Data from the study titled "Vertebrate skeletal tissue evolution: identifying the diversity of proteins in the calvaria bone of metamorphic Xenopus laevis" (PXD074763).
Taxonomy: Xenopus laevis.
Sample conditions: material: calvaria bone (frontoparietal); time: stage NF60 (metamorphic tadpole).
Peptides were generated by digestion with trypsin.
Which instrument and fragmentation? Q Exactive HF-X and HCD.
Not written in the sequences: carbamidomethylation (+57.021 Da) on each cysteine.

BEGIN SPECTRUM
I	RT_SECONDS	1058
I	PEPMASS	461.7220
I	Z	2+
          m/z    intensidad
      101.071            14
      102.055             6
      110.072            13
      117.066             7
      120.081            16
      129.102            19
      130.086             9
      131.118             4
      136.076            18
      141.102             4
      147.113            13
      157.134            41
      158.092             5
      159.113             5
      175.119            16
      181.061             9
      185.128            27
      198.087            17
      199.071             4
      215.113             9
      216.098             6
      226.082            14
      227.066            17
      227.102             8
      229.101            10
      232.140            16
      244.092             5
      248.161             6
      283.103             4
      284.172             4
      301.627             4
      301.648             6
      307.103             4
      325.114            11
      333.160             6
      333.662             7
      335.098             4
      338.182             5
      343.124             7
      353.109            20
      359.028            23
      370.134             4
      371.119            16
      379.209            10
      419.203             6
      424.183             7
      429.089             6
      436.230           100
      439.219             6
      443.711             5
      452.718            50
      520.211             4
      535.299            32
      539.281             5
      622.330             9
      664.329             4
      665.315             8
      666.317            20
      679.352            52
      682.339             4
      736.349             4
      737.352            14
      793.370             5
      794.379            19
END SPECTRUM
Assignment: QDGSVGFGR
How sure: very high, 99%
Chemical formula: C38H59N13O14; Calculated mass: 921.4304 Da; Explained intensity: 50%; Cleavages seen: 8 of 8; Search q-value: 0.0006; Residues the ladder does not order: none
Matched peaks:
m/z 175.12: y1
m/z 232.14: y2
m/z 379.21: y3
m/z 436.23: y4
m/z 535.30: y5
m/z 622.33: y6
m/z 679.35: y7
m/z 794.38: y8
m/z 244.09: b2
m/z 158.09: y1-NH3
m/z 215.11: y2-NH3
m/z 419.20: y4-NH3
m/z 226.08: b2-H2O
m/z 227.07: b2-NH3
m/z 283.10: b3-H2O
m/z 370.13: b4-H2O
m/z 371.12: b4-NH3
m/z 101.07: a1
m/z 216.10: a2
m/z 452.72: parent-H2O²⁺
m/z 120.08: immonium F